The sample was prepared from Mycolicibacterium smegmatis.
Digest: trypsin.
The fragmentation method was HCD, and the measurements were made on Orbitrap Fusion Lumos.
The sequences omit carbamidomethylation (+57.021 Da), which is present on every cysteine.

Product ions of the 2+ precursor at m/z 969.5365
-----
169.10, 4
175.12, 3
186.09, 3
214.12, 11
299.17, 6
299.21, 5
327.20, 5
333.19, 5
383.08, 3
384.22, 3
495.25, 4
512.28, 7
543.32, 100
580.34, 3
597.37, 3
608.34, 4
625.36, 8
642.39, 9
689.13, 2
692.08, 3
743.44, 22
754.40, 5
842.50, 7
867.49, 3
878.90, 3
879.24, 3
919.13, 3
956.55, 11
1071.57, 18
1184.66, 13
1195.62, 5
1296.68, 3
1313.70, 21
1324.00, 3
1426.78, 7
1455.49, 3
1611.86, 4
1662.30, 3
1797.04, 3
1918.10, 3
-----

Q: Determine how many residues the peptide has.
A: 19 residues in total.

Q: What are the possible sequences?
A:
1. AAALGQIELDNVTVPLSAR (confidence 99%)

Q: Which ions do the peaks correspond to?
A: 175.12: y_1; 186.09: int. GQ; 214.12: b_3; 299.17: int. LGQ; 299.21: a_4; 327.20: b_4; 333.19: y_3; 384.22: b_5; 495.25: b_6-NH3; 512.28: b_6; 543.32: y_5; 597.37: a_7; 608.34: b_7-NH3; 625.36: b_7; 642.39: y_6; 743.44: y_7; 754.40: b_8; 842.50: y_8; 867.49: b_9; 956.55: y_9; 1071.57: y_10; 1184.66: y_11; 1195.62: b_12; 1296.68: b_13; 1313.70: y_12; 1426.78: y_13; 1611.86: y_15